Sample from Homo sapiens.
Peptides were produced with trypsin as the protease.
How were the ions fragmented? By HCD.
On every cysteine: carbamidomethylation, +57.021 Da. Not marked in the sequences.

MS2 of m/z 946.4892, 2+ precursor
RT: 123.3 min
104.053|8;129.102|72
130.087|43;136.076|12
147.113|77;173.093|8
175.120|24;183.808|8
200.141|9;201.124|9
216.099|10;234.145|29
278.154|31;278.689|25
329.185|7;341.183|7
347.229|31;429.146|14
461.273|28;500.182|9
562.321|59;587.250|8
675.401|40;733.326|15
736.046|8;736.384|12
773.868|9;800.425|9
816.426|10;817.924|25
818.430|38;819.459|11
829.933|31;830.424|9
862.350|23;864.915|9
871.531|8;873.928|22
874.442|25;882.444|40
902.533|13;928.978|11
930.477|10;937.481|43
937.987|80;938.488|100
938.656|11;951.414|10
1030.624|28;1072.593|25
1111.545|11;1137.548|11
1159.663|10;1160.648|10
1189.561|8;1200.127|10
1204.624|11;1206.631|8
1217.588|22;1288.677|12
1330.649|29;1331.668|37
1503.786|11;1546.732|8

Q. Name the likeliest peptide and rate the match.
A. {"KEMTNEEKNIITNLSK": "confident"}

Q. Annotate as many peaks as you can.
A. 104.053 [immonium M], 129.102 [y1-18], 130.087 [y1-17], 147.113 [y1], 201.124 [int LS], 216.099 [int TN], 234.145 [y2], 329.185 [int ITN], 347.229 [y3], 461.273 [y4], 562.321 [y5], 587.250 [b5-17], 675.401 [y6], 733.326 [b6], 817.924 [y14(2+)], 818.430 [y14(2+)+i], 829.933 [b14(2+)], 862.350 [b7], 864.915 [b15-17(2+)], 873.928 [y15-17(2+)], 882.444 [y15(2+)], 902.533 [y8], 937.481 [p-18(2+)], 937.987 [p-17(2+)], 938.488 [p-17(2+)+i], 1030.624 [y9], 1159.663 [y10], 1217.588 [b10], 1330.649 [b11], 1503.786 [y13]